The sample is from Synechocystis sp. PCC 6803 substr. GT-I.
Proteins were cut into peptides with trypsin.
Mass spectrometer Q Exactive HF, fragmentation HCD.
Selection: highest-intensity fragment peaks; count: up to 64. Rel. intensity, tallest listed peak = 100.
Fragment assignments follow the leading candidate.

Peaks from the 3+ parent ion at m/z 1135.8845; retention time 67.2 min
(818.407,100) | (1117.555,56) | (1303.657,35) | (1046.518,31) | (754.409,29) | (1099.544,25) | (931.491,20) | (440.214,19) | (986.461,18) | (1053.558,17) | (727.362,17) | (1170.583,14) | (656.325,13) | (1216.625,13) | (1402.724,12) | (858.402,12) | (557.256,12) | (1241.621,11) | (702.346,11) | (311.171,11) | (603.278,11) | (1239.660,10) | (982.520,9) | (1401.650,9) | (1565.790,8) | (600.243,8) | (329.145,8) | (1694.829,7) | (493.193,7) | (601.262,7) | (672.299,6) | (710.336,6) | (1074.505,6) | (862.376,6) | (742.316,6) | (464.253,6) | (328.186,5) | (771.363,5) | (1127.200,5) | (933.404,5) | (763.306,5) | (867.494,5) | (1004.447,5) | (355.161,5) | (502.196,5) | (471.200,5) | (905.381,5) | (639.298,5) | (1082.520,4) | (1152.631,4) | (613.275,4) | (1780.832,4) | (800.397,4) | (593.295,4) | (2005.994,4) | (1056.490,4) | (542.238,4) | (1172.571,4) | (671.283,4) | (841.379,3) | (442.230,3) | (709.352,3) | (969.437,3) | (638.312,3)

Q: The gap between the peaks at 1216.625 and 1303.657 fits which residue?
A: Difference 87.032, in line with serine (S) (residue mass 87.032).

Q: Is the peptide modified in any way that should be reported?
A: Yes, this peptide has carbamidomethylation on C13 and oxidation on M28.

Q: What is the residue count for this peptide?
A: Its length is 31 residues.

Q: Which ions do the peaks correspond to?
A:
- 464.253: y4
- 593.295: y5 +E
- 818.407: y7 +PQ
- 931.491: y8 +I
- 1046.518: y9 +D
- 1117.555: y10 +A
- 1216.625: y11 +V
- 1303.657: y12 +S
- 1402.724: y13 +V
- 1565.790: y14 +Y
- 1694.829: y15 +E
- 328.186: b3 +DLV
- 442.230: b4 +N
- 557.256: b5 +D
- 656.325: b6 +V
- 727.362: b7 +A
- 858.402: b8 +M
- 986.461: b9 +Q
- 1099.544: b10 +I
- 1170.583: b11 +A
- 1241.621: b12 +A
- 1401.650: b13 +C[+57.0215]
- 754.409: y7-CH4SO
- 800.397: y7-H2O
- 867.494: y8-CH4SO
- 982.520: y9-CH4SO
- 1053.558: y10-CH4SO
- 1152.631: y11-CH4SO
- 1239.660: y12-CH4SO
- 1074.505: y19-NH3++
- 638.312: b6-H2O
- 639.298: b6-NH3
- 709.352: b7-H2O
- 710.336: b7-NH3
- 841.379: b8-NH3
- 969.437: b9-NH3
- 1082.520: b10-NH3
- 311.171: internal PNV
- 329.145: internal VND
- 355.161: internal PQE
- 440.214: internal PNVE
- 471.200: internal C[+57.0215]PNV
- 502.196: internal PQEM[+15.9949]
- 601.262: internal PQEM[+15.9949]V
- 603.278: internal PNVEY
- 672.299: internal PQEM[+15.9949]VA
- 702.346: internal PNVEYV

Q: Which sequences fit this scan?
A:
- DLVNDVAMQIAAC[+57.0215]PNVEYVSVADIPQEM[+15.9949]VAK (0.99)

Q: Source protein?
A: Elongation factor Ts (tsf, P74070), residues 93 to 123.

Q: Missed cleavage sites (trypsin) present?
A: Zero missed sites.

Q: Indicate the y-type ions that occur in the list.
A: y4, y5, y7, y8, y9, y10, y11, y12, y13, y14 and y15.